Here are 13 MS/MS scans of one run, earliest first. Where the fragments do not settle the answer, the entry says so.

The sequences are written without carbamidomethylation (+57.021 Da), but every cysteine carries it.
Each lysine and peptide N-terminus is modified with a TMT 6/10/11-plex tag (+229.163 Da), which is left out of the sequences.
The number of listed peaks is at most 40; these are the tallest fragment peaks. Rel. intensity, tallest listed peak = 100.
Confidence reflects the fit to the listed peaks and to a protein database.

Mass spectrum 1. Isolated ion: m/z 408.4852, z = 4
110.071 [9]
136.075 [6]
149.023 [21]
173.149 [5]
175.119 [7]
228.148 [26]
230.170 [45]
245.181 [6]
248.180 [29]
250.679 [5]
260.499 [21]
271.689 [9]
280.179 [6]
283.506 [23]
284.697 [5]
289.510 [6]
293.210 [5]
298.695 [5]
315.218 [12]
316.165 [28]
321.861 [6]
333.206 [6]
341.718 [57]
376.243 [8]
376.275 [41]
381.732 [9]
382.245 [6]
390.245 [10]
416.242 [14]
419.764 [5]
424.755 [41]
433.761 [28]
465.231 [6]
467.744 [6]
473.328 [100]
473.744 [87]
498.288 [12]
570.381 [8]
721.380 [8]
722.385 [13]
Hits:
- RRAS(ph)PSPPPK - 98%
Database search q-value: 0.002
Taxon: Homo sapiens
Observed mass: 1629.912 Da
Labelled peaks: 473.328 y2, 473.744 b6-18(2+), 341.718 b4-98(2+), 230.170 tag ion, 376.275 y1, 433.761 b6-98(2+), 390.245 b5-98(2+), 271.689 b2(2+), 570.381 y3, 298.695 b3-17(2+)

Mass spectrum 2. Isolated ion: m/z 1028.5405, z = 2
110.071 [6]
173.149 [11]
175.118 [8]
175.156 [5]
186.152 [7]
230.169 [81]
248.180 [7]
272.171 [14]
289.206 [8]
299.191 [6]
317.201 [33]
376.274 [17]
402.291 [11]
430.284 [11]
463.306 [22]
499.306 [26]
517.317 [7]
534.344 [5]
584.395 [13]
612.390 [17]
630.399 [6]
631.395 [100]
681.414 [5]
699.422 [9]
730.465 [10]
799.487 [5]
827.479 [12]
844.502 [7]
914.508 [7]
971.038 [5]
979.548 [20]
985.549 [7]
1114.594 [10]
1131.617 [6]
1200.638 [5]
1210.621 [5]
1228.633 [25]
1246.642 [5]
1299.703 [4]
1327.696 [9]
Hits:
- SISLS(ph)QSAENVPASK - 95%
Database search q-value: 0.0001
Taxon: Homo sapiens
Observed mass: 2055.066 Da
Labelled peaks: 631.395 y4, 230.169 tag ion, 317.201 b1, 499.306 b3-18, 1228.633 b10-98, 463.306 y2, 979.548 precursor-98(2+), 376.274 y1, 612.390 b4-18, 827.479 b6-98, 430.284 b2, 402.291 a2, 730.465 y5, 1114.594 b9-98, 699.422 b5-98, 1327.696 b11-98, 289.206 a1, 517.317 b3, 914.508 b7-98, 985.549 b8-98, 844.502 y6, 1131.617 y9, 630.399 b4, 534.344 y3

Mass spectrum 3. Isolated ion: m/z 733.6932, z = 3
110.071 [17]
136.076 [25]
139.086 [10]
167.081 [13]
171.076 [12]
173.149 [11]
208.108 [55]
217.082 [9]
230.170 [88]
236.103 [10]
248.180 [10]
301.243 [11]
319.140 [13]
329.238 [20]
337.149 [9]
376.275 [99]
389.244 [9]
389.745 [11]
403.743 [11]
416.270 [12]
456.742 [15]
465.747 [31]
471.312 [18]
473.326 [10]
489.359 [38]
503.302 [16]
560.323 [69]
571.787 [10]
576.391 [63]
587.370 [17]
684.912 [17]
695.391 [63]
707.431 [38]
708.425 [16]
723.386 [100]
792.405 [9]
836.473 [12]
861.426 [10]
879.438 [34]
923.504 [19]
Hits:
- VSSGYSS(ph)PTTSEMSIK - 80%
- VSSGYS(ph)SPTTSEMSIK - 15%
Taxon: Homo sapiens
Observed mass: 2198.058 Da
Labelled peaks under the best match: 723.386 b5, 376.275 y1, 230.170 tag ion, 560.323 b4, 695.391 a5, 576.391 y3, 489.359 y2, 707.431 y4, 879.438 b7-98, 136.076 Imm-Y, 329.238 b1, 923.504 y6, 503.302 b3, 416.270 b2, 836.473 y5, 301.243 a1, 217.082 int SE, 792.405 b6-18

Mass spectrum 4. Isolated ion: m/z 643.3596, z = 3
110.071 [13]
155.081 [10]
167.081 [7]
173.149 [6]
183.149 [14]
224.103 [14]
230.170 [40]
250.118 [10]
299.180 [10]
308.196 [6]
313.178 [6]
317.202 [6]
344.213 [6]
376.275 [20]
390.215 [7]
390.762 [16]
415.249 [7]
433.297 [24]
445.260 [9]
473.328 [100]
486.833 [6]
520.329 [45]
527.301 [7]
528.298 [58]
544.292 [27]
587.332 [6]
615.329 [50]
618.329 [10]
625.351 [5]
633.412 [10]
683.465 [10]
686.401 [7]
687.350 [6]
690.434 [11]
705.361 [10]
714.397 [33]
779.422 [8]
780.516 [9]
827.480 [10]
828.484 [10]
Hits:
- SQT(ph)PPGVATPPIPK - 99%
Taxon: Homo sapiens
Observed mass: 1927.057 Da
Labelled peaks: 473.328 y2, 528.298 b3-98, 230.170 tag ion, 376.275 y1, 390.762 y5(2+), 683.465 y4, 780.516 y5, 445.260 b2, 779.422 b6-98, 308.196 int PPI, 317.202 b1, 625.351 b4-98

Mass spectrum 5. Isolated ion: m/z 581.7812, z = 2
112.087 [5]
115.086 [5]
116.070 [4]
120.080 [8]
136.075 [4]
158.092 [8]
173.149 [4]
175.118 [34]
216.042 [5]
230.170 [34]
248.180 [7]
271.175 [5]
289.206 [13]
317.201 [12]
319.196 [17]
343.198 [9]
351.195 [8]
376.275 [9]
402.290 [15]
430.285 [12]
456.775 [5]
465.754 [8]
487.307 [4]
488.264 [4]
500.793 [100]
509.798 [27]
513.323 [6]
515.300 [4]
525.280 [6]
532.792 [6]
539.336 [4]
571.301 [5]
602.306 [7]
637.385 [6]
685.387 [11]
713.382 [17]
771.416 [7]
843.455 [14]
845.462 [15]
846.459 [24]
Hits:
- SLM(ox)S(ph)MIR - 95%
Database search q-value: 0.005
Taxon: Homo sapiens
Observed mass: 1161.548 Da
Labelled peaks: 175.118 y1, 230.170 tag ion, 402.290 a2, 289.206 a1, 430.285 b2, 317.201 b1, 158.092 y1-17, 513.323 b3-64, 532.792 precursor-98(2+), 271.175 y2-17, 112.087 Imm-R-17, 488.264 y4-98

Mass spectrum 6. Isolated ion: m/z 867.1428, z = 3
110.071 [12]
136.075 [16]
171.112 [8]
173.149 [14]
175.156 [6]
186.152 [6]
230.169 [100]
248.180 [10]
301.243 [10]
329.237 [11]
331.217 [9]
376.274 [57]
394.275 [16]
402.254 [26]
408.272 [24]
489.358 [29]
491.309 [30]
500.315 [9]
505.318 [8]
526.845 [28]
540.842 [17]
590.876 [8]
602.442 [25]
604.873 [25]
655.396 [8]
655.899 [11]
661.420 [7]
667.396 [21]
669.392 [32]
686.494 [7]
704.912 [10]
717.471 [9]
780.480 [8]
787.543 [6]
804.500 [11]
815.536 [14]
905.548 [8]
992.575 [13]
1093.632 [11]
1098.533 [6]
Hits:
- VKEPS(ph)VQEATSTSDILK - 99%
Taxon: Homo sapiens
Observed mass: 2598.407 Da
Labelled peaks: 230.169 tag ion, 376.274 y1, 669.392 b8-98(2+), 491.309 b5-98(2+), 489.358 y2, 602.442 y3, 604.873 b7-98(2+), 408.272 b3(2+), 540.842 b6-98(2+), 815.536 b3, 992.575 y7, 329.237 b1, 804.500 y5, 1093.632 y8, 704.912 b9-98(2+), 301.243 a1, 717.471 y4, 905.548 y6, 686.494 b2, 787.543 a3

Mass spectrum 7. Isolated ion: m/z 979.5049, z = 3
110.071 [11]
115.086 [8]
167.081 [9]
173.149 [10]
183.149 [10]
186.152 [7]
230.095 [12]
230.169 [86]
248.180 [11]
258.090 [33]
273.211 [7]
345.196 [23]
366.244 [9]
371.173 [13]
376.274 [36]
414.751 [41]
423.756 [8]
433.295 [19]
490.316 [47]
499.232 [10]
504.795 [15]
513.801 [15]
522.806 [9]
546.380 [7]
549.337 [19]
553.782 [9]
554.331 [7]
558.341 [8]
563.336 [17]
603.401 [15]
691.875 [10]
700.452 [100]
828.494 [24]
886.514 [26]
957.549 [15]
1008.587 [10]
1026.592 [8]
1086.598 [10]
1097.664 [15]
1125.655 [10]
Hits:
- DGKS(ph)PTVPCLQEEAGEPLGGK - 90%
- DGKSPT(ph)VPCLQEEAGEPLGGK - 5%
Taxon: Homo sapiens
Observed mass: 2935.493 Da
Labelled peaks under the best match: 700.452 y5, 230.169 tag ion, 490.316 y3, 414.751 b4-98(2+), 376.274 y1, 258.090 int PC, 886.514 y7, 828.494 b4-98, 345.196 b1, 433.295 y2, 563.336 b7-98(2+), 603.401 y4, 513.801 b6-98(2+), 957.549 y8, 371.173 int PCL, 230.095 int PC-28, 1086.598 y9, 1125.655 b7-98, 691.875 b9-98(2+), 499.232 int PCLQ, 553.782 b6-18(2+), 1026.592 b6-98

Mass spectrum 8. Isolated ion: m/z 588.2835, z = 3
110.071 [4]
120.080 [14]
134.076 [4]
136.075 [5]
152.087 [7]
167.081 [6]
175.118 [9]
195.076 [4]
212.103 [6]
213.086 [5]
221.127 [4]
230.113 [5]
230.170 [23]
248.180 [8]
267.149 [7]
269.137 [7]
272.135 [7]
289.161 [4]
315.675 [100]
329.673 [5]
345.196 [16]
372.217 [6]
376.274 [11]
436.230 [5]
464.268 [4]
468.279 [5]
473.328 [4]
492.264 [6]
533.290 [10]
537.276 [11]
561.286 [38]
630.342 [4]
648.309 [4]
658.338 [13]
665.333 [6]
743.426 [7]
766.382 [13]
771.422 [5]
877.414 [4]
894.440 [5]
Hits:
- DFS(ph)PLQTQTFNR - 99%
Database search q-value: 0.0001
Taxon: Homo sapiens
Observed mass: 1761.829 Da
Labelled peaks: 561.286 b3-98, 230.170 tag ion, 345.196 b1, 120.080 Imm-F, 658.338 b4-98, 766.382 y6, 537.276 y4, 175.118 y1, 272.135 y2-17, 665.333 y5, 212.103 int QT-18, 492.264 b2, 230.113 int QT, 436.230 y3, 894.440 y7, 771.422 b5-98, 648.309 y5-17, 877.414 y7-17, 289.161 y2, 464.268 a2

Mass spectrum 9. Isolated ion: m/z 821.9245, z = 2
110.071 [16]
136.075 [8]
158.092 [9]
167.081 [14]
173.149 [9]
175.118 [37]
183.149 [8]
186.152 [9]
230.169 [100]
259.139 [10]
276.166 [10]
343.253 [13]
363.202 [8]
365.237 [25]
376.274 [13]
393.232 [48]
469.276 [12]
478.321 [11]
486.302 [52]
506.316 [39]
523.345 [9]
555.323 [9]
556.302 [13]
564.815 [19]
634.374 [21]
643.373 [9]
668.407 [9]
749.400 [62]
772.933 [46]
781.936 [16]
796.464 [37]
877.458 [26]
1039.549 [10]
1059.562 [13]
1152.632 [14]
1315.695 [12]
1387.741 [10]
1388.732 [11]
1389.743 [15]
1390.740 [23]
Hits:
- YLQDQLS(ph)PLTR - 99%
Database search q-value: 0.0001
Taxon: Homo sapiens
Observed mass: 1641.834 Da
Labelled peaks: 230.169 tag ion, 749.400 b4, 486.302 y4, 393.232 b1, 772.933 precursor-98(2+), 506.316 b2, 796.464 y7-98, 175.118 y1, 877.458 b5, 365.237 a1, 634.374 b3, 1152.632 y10-98, 1059.562 b7-98, 469.276 y4-17, 478.321 a2, 1039.549 y9-98, 259.139 y2-17, 276.166 y2, 158.092 y1-17, 555.323 y5-98, 668.407 y6-98, 136.075 Imm-Y

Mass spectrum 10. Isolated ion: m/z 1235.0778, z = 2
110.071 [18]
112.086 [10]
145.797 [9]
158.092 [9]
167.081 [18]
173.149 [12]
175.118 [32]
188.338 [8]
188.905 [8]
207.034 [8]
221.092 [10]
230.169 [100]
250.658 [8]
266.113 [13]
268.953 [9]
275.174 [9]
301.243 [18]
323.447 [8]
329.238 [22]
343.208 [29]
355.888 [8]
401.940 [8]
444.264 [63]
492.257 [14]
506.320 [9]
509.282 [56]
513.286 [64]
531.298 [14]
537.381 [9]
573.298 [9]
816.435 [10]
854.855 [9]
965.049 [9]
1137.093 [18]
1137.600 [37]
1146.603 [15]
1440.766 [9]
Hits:
- VDS(ph)PSHGLVTSSLCIPS(ph)PAR - 35%
- VDSPS(ph)HGLVTSSLCIPS(ph)PAR - 20%
- VDSPSHGLVTS(ph)SLCIPS(ph)PAR - 15%
- VDSPSHGLVT(ph)SSLCIPS(ph)PAR - 10%
Observed mass: 2468.141 Da
Labelled peaks under the best match: 230.169 tag ion, 513.286 b3-98, 444.264 b2, 509.282 y5-98, 175.118 y1, 343.208 y3, 329.238 b1, 301.243 a1, 110.071 Imm-H, 492.257 int PSHGL, 112.086 Imm-R-17, 158.092 y1-17

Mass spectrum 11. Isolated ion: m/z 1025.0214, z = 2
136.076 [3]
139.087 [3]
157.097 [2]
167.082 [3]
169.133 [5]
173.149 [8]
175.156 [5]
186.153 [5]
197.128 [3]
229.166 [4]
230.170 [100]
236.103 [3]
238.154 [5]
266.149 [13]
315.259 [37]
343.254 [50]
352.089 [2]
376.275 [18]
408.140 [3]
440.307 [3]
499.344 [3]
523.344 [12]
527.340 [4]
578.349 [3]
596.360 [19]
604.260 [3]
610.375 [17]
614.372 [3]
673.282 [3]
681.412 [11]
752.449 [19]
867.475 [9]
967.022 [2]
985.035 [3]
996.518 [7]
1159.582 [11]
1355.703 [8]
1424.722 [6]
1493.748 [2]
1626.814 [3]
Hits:
- LPSS(ph)PVYEDAASFK - 99%
Taxon: Homo sapiens
Observed mass: 2048.028 Da
Labelled peaks: 230.170 tag ion, 343.254 b1, 315.259 a1, 596.360 b4-98, 752.449 y5, 376.275 y1, 610.375 y3, 523.344 y2, 681.412 y4, 1159.582 y8, 867.475 y6, 1355.703 y10, 996.518 y7, 1424.722 y11-98, 169.133 int PV-28, 527.340 b3, 440.307 b2, 136.076 Imm-Y, 408.140 int YED, 604.260 int PVYED, 197.128 int PV, 499.344 a3, 352.089 int PSS(ph)

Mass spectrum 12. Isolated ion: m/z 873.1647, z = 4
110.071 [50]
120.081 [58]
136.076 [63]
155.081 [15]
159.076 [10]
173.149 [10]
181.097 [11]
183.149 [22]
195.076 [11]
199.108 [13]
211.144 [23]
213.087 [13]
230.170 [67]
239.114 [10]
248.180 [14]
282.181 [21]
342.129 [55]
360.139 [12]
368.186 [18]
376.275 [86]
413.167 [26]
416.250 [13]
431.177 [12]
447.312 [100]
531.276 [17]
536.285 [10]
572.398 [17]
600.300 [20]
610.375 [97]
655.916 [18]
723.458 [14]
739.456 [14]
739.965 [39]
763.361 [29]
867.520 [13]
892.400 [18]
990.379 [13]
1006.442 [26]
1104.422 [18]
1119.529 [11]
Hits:
- WDS(ph)YENLSADGEVLHTQGPVDGSLYAK - 90%
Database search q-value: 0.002
Taxon: Homo sapiens
Observed mass: 3488.630 Da
Labelled peaks: 447.312 y2, 610.375 y3, 376.275 y1, 230.170 tag ion, 136.076 Imm-Y, 110.071 Imm-H, 763.361 b4-98, 1006.442 b6-98, 600.300 b3-98, 892.400 b5-98, 1104.422 b6, 531.276 b2, 155.081 int GP, 723.458 y4, 990.379 b5, 416.250 b1, 867.520 y6, 1119.529 b7-98, 239.114 int HT, 159.076 int SA

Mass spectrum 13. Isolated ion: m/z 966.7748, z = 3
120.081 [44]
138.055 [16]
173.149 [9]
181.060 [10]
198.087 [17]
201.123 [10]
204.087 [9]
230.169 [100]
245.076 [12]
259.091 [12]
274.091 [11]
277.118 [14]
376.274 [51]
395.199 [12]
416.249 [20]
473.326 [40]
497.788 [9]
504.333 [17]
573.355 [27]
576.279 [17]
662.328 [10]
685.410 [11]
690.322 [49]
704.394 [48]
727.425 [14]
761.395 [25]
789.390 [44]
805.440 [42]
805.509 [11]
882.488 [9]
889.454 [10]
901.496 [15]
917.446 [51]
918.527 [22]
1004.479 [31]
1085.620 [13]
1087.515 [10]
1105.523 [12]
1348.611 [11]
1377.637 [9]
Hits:
- WCNVQSTQDEFEELTMS(ph)QK - 99%
Taxon: Homo sapiens
Observed mass: 2897.303 Da
Labelled peaks: 230.169 tag ion, 376.274 y1, 917.446 b5, 690.322 b3, 704.394 y4-98, 789.390 b4, 120.081 Imm-F, 805.440 y5-98, 1004.479 b6, 573.355 y3-98, 761.395 a4, 918.527 y6-98, 416.249 b1, 576.279 b2, 504.333 y2, 277.118 int EF, 245.076 int DE, 259.091 int EE, 1105.523 b7, 1348.611 b9, 1087.515 b7-18, 662.328 a3, 889.454 a5

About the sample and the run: Sample from Homo sapiens. The digest was prepared with trypsin. Measured on Q Exactive.